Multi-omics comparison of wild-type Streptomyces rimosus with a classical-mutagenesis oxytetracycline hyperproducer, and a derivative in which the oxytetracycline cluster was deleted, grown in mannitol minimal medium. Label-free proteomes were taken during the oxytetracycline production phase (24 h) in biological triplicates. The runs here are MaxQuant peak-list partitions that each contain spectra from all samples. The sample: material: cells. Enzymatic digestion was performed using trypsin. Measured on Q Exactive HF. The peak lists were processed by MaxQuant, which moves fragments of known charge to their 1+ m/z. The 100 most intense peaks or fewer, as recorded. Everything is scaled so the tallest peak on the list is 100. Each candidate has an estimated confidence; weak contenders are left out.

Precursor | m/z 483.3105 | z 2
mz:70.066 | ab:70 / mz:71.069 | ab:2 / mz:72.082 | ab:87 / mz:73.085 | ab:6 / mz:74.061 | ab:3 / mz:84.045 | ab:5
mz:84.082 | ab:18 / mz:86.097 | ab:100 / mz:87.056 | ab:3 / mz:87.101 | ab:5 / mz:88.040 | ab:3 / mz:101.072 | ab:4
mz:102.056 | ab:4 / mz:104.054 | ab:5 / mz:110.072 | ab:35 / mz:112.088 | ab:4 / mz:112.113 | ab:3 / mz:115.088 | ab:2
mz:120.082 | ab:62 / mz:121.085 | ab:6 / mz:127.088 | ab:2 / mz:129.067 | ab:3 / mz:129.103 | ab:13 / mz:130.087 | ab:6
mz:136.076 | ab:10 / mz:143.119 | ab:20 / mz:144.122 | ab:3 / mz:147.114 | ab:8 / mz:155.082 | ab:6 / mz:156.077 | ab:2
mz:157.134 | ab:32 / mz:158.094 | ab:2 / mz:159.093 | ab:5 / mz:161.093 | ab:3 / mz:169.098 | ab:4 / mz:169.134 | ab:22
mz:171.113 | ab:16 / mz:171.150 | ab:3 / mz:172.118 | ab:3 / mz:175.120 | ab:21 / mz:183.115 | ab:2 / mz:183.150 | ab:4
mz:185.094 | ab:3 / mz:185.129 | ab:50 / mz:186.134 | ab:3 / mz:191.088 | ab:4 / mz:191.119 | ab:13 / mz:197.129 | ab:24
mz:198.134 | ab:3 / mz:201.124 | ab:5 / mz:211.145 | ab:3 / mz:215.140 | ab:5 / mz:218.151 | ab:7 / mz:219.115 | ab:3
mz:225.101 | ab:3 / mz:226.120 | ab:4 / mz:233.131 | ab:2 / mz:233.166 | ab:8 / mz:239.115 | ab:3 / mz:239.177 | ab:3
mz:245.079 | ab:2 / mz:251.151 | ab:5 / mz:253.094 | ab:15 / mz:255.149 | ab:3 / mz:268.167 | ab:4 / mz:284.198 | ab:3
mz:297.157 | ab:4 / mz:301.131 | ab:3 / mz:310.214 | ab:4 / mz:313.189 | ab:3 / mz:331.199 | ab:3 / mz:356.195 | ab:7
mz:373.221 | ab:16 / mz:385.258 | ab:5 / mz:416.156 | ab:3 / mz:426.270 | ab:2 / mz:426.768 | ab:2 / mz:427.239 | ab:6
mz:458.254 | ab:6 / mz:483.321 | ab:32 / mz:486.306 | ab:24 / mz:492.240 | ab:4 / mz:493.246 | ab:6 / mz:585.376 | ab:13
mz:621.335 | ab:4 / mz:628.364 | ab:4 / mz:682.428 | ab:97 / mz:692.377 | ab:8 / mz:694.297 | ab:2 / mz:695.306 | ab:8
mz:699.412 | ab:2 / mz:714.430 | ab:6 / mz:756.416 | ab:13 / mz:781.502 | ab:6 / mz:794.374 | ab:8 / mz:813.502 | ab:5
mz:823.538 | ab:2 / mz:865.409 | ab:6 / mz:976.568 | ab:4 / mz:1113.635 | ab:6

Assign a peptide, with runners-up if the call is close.
AIVPVLPTR
Posterior probability: 0.99

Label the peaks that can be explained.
{"70.07": "imm P", "71.07": "imm P M+1", "72.08": "imm V", "73.09": "imm V M+1", "74.06": "imm T", "86.10": "imm L/I", "87.10": "imm L/I M+1", "112.09": "imm R-NH3", "157.13": "a2", "158.09": "y1-NH3", "169.13": "internal VP-CO", "175.12": "y1", "183.15": "internal LP-CO", "185.13": "b2", "186.13": "b2 M+1", "197.13": "internal VP", "198.13": "internal VP M+1", "211.15": "internal LP", "284.20": "b3", "310.21": "internal IVP", "356.20": "y3-NH3", "373.22": "y3", "486.31": "y4", "585.38": "y5", "682.43": "y6", "781.50": "y7"}

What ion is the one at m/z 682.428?
m/z 682.428 is y6: the last 6 residues (PVLPTR), charge 1+.